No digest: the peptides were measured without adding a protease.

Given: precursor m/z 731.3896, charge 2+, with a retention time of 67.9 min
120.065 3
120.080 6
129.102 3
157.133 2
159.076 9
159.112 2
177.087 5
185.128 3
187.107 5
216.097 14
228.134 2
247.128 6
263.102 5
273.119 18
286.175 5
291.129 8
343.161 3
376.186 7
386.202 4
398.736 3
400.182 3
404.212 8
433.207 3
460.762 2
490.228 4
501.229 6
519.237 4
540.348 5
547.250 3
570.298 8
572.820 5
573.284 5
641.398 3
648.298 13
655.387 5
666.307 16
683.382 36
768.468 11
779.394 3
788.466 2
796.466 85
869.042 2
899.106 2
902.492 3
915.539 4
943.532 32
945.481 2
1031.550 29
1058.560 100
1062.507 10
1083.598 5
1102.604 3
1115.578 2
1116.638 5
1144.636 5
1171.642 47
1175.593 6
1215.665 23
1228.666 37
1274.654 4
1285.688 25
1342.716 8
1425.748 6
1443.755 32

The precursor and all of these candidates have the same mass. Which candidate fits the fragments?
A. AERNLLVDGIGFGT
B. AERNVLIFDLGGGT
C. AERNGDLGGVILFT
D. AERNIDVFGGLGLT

B (AERNVLIFDLGGGT). Compare the matched b and y ions: 7 for A, 17 for B, 2 for C and 3 for D.

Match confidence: 99%
Matched peaks:
y(1) +T	120.065
y(2) +G	177.087
y(4) +GG	291.129
y(5) +L	404.212
y(6) +D	519.237
y(7) +F	666.307
y(8) +I	779.394
b(5)	570.298
b(6) +L	683.382
b(7) +I	796.466
b(7)^2	398.736
b(8) +F	943.532
b(9) +D	1058.560
b(10) +L	1171.642
b(11) +G	1228.666
b(12) +G	1285.688
b(13) +G	1342.716
y(2)-H2O	159.076
y(3)-H2O	216.097
y(4)-H2O	273.119
y(5)-H2O	386.202
y(6)-H2O	501.229
y(7)-H2O	648.298
a(6)	655.387
a(7)	768.468
a(8)	915.539
internal LGG	228.134
internal FD	263.102
internal DLGG	343.161
internal IFD	376.186
internal FDLG	433.207
immonium F	120.080